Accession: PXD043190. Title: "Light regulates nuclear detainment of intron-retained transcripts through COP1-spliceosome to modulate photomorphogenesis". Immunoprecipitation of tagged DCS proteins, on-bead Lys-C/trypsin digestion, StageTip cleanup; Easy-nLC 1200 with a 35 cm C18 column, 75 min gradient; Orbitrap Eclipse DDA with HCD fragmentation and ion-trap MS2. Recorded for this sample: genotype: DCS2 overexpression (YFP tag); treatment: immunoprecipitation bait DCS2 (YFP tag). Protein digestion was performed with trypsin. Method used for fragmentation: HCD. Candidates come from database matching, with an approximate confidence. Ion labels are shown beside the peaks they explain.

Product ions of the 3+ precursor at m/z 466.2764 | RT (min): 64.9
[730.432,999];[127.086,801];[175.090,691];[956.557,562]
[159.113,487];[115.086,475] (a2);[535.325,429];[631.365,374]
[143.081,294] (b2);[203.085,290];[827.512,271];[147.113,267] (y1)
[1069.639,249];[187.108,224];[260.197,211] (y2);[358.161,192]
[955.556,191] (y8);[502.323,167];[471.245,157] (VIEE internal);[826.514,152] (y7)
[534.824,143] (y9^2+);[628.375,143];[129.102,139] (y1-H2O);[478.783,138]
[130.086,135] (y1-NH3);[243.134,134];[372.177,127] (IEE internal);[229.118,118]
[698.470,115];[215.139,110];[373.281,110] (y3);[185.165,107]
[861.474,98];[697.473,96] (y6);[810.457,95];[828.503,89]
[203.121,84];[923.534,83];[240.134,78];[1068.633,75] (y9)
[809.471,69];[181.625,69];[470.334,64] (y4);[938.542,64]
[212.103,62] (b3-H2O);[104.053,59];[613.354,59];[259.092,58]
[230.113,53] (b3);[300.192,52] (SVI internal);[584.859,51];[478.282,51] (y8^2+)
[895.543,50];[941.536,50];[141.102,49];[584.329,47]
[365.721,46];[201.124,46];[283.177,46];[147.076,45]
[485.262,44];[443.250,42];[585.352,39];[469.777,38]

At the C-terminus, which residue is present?
Lysine, symbol K.

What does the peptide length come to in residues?
A total of 13 residues.

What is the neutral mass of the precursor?
1395.807 Da, found by subtracting 1.00728 from the m/z and multiplying the difference by 3.

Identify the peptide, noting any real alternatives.
#1 AASVIEEARPLLK: very high
Probably co-isolated: AMVEELLK [z=2] - 203.085 b2, 502.323 y4, 631.365 y5, 730.432 y6, 861.474 y7